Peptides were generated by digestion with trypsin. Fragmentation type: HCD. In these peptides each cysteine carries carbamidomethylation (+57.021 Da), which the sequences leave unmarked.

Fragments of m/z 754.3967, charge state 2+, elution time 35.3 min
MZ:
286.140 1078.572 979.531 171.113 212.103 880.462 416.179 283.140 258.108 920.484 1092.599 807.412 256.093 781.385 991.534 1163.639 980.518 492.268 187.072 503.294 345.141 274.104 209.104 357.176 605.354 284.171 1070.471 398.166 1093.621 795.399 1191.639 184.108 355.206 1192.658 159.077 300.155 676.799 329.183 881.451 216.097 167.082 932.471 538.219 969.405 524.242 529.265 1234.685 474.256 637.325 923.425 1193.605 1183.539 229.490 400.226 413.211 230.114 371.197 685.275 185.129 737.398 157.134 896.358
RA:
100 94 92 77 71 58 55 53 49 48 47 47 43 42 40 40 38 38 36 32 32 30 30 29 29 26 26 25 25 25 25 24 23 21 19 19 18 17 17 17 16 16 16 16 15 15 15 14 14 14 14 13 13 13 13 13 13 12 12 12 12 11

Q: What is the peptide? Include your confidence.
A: DSAAAIVVYDITNR (confidence 99%)

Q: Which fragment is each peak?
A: 212.103 [int SAA-H2O]; 230.114 [int SAA]; 256.093 [b3-H2O+]; 274.104 [b3+]; 329.183 [int ITN]; 345.141 [b4+]; 398.166 [b5-H2O+]; 416.179 [b5+]; 503.294 [y4+]; 529.265 [b6+]; 781.385 [y6+]; 880.462 [y7+]; 979.531 [y8+]; 1092.599 [y9+]; 1163.639 [y10+]; 1234.685 [y11+]
Probable co-eluting peptide: VADALTNAVAHVDDM(+15.99)PNALSALSDLHAHK [z=4] - 171.113 [b2+]; 284.171 [y2+]; 286.140 [b3+]; 357.176 [b4+]; 492.268 [y4+]; 605.354 [y5+]; 807.412 [y7+]; 991.534 [y9+]; 1078.572 [y10+]